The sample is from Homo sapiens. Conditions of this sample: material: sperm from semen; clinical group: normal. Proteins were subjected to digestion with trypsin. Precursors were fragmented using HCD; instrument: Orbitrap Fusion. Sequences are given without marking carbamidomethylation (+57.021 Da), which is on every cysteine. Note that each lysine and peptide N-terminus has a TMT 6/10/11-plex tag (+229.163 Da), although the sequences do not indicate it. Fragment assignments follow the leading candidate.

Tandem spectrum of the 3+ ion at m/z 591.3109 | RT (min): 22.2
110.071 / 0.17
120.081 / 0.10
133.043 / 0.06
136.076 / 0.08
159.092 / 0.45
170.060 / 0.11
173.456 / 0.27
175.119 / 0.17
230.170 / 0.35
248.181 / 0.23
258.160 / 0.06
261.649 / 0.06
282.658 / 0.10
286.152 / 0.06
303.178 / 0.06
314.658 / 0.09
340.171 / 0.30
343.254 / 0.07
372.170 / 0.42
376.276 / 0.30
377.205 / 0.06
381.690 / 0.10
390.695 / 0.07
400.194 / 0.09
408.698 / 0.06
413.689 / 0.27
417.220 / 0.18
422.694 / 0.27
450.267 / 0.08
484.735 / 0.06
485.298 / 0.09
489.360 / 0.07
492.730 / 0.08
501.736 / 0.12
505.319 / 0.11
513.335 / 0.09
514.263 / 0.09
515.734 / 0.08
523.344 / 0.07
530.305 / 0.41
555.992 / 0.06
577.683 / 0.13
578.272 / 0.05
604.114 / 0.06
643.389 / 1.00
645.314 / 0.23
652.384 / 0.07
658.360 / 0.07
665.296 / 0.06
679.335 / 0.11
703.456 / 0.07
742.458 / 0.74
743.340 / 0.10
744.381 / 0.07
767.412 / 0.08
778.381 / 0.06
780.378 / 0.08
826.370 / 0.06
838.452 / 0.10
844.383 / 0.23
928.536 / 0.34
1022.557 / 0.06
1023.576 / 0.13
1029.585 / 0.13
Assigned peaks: 110.071 Imm-H, 159.092 Imm-W, 175.119 y1, 230.170 cleaved tag, 286.152 y2-NH3, 303.178 y2, 314.658 b3^2+, 372.170 b4^2+, 377.205 b1, 400.194 y3-NH3, 413.689 b5-H2O^2+, 417.220 y3, 422.694 b5^2+, 450.267 b2-CH4SO, 514.263 b2, 515.734 b6^2+, 530.305 y4, 643.389 y5, 679.335 b4-CH4SO, 742.458 y6, 743.340 b4, 826.370 b5-H2O, 844.383 b5, 928.536 y7, 1029.585 y8
Assignment: M[Oxidation]HNDTWVLLNQR (confidence 0.99)
Mods: oxidation on M1
Molecular formula: C74[13C]4H123N22[15N]O22S
Explained intensity: 60%
Source protein: DNA dC->dU-editing enzyme APOBEC-3G (APOBEC3G, Q9HC16)
Location: 227-238
Taxon: Homo sapiens
Stretches of unproven order: none